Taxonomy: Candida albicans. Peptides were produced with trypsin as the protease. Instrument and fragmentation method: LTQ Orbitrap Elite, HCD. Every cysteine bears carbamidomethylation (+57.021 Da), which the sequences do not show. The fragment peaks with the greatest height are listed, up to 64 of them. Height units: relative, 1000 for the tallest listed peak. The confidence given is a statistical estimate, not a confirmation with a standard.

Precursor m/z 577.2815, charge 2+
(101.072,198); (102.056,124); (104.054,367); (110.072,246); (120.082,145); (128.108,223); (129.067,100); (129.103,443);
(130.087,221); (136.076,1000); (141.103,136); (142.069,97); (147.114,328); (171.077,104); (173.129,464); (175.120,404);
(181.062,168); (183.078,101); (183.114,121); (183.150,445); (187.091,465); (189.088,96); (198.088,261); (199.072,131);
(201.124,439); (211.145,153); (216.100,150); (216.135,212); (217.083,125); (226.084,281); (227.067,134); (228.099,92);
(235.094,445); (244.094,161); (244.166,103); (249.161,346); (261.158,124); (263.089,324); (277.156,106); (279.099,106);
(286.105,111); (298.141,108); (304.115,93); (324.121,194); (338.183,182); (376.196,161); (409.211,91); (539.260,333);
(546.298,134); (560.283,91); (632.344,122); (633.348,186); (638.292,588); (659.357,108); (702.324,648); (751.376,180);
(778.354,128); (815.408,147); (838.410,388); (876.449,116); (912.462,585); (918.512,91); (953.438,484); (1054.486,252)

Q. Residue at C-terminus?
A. Arginine, written R.

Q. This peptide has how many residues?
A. 10 residues long.

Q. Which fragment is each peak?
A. [(175.120, "y1 +R"), (338.183, "y2 +Y"), (638.292, "y5 +GNE"), (751.376, "y6 +L"), (376.196, "y6++"), (838.410, "y7 +S"), (953.438, "y8 +D"), (1054.486, "y9 +T"), (201.124, "b2 +VT"), (183.114, "b2-H2O"), (298.141, "b3-H2O"), (173.129, "a2"), (286.105, "int. TDS-H2O"), (304.115, "int. TDS"), (102.056, "immonium E"), (136.076, "immonium Y")]

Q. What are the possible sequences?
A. VTDSLGNEYR
Confidence in the match: 99%
Likely interfering peptide: QDPIYYSNR, charge 2, m/z 578.28; its peaks: b2 244.094, y4 539.260, y5 702.324, y6 815.408, y7 912.462